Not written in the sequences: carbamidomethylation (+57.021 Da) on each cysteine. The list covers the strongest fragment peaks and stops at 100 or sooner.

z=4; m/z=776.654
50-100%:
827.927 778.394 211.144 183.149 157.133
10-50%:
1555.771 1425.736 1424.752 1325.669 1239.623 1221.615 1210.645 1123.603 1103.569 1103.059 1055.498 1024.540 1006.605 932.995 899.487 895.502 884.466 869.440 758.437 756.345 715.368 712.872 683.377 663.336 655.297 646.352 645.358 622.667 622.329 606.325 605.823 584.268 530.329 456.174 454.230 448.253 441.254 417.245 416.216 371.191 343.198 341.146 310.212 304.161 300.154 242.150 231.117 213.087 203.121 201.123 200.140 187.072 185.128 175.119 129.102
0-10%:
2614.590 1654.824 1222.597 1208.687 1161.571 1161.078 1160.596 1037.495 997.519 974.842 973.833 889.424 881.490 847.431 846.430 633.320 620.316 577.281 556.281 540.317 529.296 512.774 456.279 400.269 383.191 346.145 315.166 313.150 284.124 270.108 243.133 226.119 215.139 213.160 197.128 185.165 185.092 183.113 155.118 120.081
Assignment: ALGELTAKDPDGAPIVMVDSVEHLDLIER [firm]
Elemental formula: C135H223N35O46S
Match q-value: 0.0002
Explained peaks:
183.149 internal-PI-CO
157.133 a2
211.144 internal-PI
827.927 y14++
778.394 y13++
1024.540 y8
932.995 y16++
185.128 b2
1325.669 y11
530.329 y4
895.502 y7
758.437 y6
712.872 y12++
310.212 internal-PIV
663.336 y11++
1103.569 y20++ iso1
645.358 y5
1239.623 b13
1210.645 y10
242.150 b3
622.667 y16+++ iso1
1424.752 y12
203.121 internal-VM-CO
175.119 y1
300.154 internal-LGE
371.191 b4
606.325 y10++ iso1
1425.736 y12 iso1
605.823 y10++
231.117 internal-VM
187.072 internal-GE
1103.059 y20++
1555.771 y13
341.146 internal-PDGA
899.487 b9
416.216 internal-TAKD
343.198 a4
441.254 internal-PIVM
304.161 y2
622.329 y16+++
1123.603 y9
884.466 y15++
200.140 internal-AK
448.253 y7++
646.352 y5 iso1
1221.615 b13-H2O
213.087 internal-DP
417.245 y3
1161.571 y21++ iso2
213.160 internal-IV
270.108 internal-PDG
1222.597 b13-NH3
346.145 internal-MVD
973.833 y27+++
512.774 y8++
243.133 internal-EL
1654.824 y14
620.316 b13++
226.119 internal-GAP
315.166 internal-AKD
1161.078 y21++ iso1
215.139 internal-LT
197.128 internal-LT-H2O
1160.596 y21++
540.317 internal-PIVMV
185.165 internal-IV-CO
185.092 internal-DP-CO
556.281 b11++

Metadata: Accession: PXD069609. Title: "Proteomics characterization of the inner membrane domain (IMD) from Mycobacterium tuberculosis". The origin of the sample is Mycobacterium tuberculosis TBR27. Membrane fractions pelleted, SDS-PAGE short run, in-gel trypsin digestion; nanoLC on C18 column, 150 min gradient, Q Exactive DDA, HCD. The sample: material: inner membrane domain fraction; medium: Middlebrook 7H9 with OADC. Protease: trypsin. Spectrometer: Q Exactive.